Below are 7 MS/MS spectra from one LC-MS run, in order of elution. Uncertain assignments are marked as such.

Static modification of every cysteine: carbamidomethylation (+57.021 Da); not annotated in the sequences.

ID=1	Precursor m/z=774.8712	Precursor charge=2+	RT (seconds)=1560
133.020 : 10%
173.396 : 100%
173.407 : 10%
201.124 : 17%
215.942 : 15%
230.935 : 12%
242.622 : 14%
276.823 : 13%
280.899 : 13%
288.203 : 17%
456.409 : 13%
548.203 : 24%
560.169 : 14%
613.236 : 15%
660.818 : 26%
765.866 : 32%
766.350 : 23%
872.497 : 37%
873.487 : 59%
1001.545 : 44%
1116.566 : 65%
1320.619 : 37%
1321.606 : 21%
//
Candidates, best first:
1. VEGM[Oxidation]DQ[Deamidated]VGSNQVIR (low)
2. VEGM[Oxidation]DQVGSN[Deamidated]QVIR (very low)
3. VEGM[Oxidation]DQVGSNQ[Deamidated]VIR (very low)
Same sequence; the site is what is uncertain.
Observed mass: 1547.728 Da
Labelled peaks, assuming the first:
y10	1116.566
y9	1001.545
y8	872.497
y12	1320.619
prec-H2O++	765.866
y12++	660.818
b5	548.203
a2	201.124
y2	288.203

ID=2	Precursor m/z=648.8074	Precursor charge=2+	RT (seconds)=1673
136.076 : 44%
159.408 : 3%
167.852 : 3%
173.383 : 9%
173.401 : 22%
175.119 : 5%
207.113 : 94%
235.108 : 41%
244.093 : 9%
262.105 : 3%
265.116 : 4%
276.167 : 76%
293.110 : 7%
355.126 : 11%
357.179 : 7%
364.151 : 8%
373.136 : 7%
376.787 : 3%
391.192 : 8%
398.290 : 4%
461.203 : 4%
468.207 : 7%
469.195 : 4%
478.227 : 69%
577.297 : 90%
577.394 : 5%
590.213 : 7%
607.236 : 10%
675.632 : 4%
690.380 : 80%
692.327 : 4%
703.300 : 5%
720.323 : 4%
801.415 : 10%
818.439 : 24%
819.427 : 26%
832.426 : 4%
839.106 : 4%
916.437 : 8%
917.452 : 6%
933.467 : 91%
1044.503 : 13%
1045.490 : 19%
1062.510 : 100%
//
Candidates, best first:
1. AYQ[Deamidated]NQ[Deamidated]LVSDTR (low)
2. AYQ[Deamidated]N[Deamidated]QLVSDTR (low)
Same sequence; the site is what is uncertain.
Observed mass: 1295.600 Da
Labelled peaks, assuming the first:
y9	1062.510
a2	207.113
y8	933.467
y5	577.297
y6	690.380
y2	276.167
y4	478.227
Y immonium	136.076
b2	235.108
y7	819.427
y9-NH3	1045.490
y9-H2O	1044.503
b5	607.236
y7-H2O	801.415
internal Q[Deamidated]N	244.093
y8-NH3	916.437
y3	391.192
b3	364.151
b5-NH3	590.213
internal NQ[Deamidated]L	357.179
internal Q[Deamidated]NQ[Deamidated]	373.136
b6-NH3	703.300
y1	175.119
a6	692.327
b6	720.323
y4-NH3	461.203

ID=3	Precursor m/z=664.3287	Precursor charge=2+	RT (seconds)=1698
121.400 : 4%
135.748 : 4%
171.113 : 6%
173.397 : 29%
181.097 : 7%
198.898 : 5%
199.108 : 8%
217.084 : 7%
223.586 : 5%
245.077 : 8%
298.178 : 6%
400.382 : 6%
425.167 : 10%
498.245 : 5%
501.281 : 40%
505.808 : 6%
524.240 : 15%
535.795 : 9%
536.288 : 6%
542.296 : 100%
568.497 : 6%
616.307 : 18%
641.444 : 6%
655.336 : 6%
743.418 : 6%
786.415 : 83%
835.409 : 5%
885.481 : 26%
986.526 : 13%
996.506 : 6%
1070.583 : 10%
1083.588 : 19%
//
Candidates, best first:
1. DEPTVGLDPQTR (high)
Mass error: +1.0 ppm; Explained intensity: 75%; Observed mass: 1326.643 Da; Order not shown by the fragments: D1-E2, G6-L7, P9-R12
Labelled peaks:
y10++	542.296
y7	786.415
y4	501.281
y8	885.481
y10	1083.588
y5	616.307
b5-H2O	524.240
y9	986.526
b4-H2O	425.167
internal PT	199.108
b2	245.077
internal PT-H2O	181.097
a2	217.084
internal PTV	298.178
internal GL	171.113

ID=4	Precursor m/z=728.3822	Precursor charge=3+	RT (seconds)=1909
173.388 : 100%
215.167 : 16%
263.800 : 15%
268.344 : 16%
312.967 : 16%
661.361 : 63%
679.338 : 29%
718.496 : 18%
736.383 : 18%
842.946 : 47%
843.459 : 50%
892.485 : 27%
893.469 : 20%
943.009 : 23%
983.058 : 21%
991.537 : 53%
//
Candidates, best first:
1. SNPTVTILSQHQATN[Deamidated]GTLTAK (low)
2. SNPTVTILSQHQ[Deamidated]ATNGTLTAK (very low)
3. SNPTVTILSQ[Deamidated]HQATNGTLTAK (very low)
Same sequence; the site is what is uncertain.
Observed mass: 2182.125 Da
Labelled peaks, assuming the first:
y19+++	661.361
y19++	991.537
y16++	842.946
y13++	679.338
y17++	892.485
y18++	943.009

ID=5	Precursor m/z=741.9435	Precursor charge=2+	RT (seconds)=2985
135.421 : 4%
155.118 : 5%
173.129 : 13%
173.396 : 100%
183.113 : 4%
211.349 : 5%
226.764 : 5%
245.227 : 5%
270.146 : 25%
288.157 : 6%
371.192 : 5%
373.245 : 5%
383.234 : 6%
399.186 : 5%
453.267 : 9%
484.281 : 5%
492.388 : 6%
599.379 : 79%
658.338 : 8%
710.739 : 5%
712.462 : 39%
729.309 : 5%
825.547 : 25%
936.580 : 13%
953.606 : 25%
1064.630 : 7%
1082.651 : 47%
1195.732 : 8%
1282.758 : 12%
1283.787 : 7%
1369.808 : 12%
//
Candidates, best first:
1. ISSIQ[Deamidated]QLLPLLEK (high)
Mass error: +1.3 ppm; Explained intensity: 67%; Observed mass: 1481.872 Da; Order not shown by the fragments: P9-K13
Labelled peaks:
y5	599.379
y9	1082.651
y6	712.462
b3-H2O	270.146
y8	953.606
y7	825.547
a2	173.129
y8-NH3	936.580
y11	1282.758
y12	1369.808
y10	1195.732
b6	658.338
y9-H2O	1064.630
b4-H2O	383.234
b3	288.157
internal IQ[Deamidated]QL	484.281
internal IQ[Deamidated]Q	371.192
b2-H2O	183.113

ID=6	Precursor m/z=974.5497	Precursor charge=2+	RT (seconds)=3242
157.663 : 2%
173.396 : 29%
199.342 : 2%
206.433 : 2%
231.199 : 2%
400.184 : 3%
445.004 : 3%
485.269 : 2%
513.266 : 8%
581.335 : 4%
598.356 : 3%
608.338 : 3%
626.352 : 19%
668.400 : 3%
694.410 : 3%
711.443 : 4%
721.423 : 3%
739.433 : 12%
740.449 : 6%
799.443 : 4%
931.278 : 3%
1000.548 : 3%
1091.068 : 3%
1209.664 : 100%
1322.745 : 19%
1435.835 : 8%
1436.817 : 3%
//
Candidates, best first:
1. AGAAELLLPALQ[Deamidated]PVEIWR (fairly high)
Mass error: +1.0 ppm; Explained intensity: 74%; Observed mass: 1947.085 Da; Order not shown by the fragments: A1-E5, P9-Q12, P13-R18
Labelled peaks:
y10	1209.664
y11	1322.745
b7	626.352
b8	739.433
b6	513.266
y12	1435.835
y6	799.443
a8	711.443
b5	400.184
b7-H2O	608.338
a7	598.356
b8-H2O	721.423
a6	485.269

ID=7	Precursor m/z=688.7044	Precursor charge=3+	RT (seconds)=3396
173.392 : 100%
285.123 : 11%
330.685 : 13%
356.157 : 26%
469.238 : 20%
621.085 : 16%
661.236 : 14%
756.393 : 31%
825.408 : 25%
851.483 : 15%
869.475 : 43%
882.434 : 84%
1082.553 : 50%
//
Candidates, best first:
1. LAESGIGQLLSLGDQILAEH (fairly high)
Mass error: +0.7 ppm; Explained intensity: 65%; Observed mass: 2063.091 Da; Order not shown by the fragments: L1-Q8, S11-L12, D14-I16, E19-H20
Labelled peaks:
y8	882.434
y10	1082.553
b9	869.475
b8	756.393
y3	356.157
y7	825.408
y4	469.238
y2	285.123

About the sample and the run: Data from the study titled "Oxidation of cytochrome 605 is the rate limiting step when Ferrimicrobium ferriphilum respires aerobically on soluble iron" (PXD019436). The sample was obtained from Ferrimicrobium acidiphilum DSM 19497. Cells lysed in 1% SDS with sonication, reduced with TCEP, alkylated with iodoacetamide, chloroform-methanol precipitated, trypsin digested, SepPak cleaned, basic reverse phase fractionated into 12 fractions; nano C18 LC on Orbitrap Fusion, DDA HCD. Protease for the digest: trypsin. Acquisition: HCD on Orbitrap Fusion.